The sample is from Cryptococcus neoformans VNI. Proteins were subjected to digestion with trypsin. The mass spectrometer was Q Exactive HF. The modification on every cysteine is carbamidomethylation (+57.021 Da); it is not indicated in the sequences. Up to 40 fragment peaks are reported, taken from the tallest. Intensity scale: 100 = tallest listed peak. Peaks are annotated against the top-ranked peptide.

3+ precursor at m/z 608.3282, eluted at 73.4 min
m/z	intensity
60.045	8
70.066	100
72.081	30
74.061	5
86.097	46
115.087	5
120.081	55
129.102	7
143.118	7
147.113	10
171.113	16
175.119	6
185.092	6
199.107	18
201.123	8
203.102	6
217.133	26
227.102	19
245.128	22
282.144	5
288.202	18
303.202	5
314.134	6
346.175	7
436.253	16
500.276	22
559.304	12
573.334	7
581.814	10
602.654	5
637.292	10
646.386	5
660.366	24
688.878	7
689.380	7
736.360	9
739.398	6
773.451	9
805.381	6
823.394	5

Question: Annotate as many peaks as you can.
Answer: [(175.119, "y1"), (288.202, "y2"), (646.386, "y5"), (436.253, "y7^2+"), (581.814, "y10^2+"), (688.878, "y12^2+"), (739.398, "y13^2+"), (559.304, "y15^3+"), (245.128, "b2"), (346.175, "b3"), (217.133, "a2"), (602.654, "prec-17^3+"), (143.118, "internal-IG-28"), (171.113, "internal-IG"), (185.092, "internal-TT-18"), (199.107, "internal-PT"), (203.102, "internal-TT"), (60.045, "imm S"), (70.066, "imm P"), (74.061, "imm T"), (86.097, "imm L/I"), (120.081, "imm F"), (689.380, "y12^2+ isotope")]

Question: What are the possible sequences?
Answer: FPTTTIGSFPQTKEIR, 99%